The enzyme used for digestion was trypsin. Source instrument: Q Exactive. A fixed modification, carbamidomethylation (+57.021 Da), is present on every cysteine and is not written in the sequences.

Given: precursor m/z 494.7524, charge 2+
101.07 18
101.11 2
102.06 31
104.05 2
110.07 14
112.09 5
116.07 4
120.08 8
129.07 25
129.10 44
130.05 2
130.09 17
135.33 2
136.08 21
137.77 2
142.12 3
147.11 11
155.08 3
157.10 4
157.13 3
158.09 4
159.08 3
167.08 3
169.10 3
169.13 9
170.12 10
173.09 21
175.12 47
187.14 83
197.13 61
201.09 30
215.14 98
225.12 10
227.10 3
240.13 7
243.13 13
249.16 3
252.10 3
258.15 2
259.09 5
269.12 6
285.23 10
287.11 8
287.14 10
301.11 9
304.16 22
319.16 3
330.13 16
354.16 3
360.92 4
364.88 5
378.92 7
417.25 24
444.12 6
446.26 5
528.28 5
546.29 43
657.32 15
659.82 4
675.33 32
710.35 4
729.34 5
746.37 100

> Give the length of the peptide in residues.
8 residues long.

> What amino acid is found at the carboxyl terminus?
Arginine (R).

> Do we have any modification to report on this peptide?
No, none to report.

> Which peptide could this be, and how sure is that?
EIAEEIER, 99%

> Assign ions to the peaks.
175.12 [y1 +R], 304.16 [y2 +E], 417.25 [y3 +I], 546.29 [y4 +E], 675.33 [y5 +E], 746.37 [y6 +A], 243.13 [b2 +EI], 158.09 [y1-NH3], 287.14 [y2-NH3], 528.28 [y4-H2O], 657.32 [y5-H2O], 729.34 [y6-NH3], 225.12 [b2-H2O], 102.06 [a1], 215.14 [a2], 173.09 [int(AE-CO)], 201.09 [int(AE)], 259.09 [int(EE)], 330.13 [int(AEE)], 112.09 [immonium R-NH3]

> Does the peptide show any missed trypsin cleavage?
None present.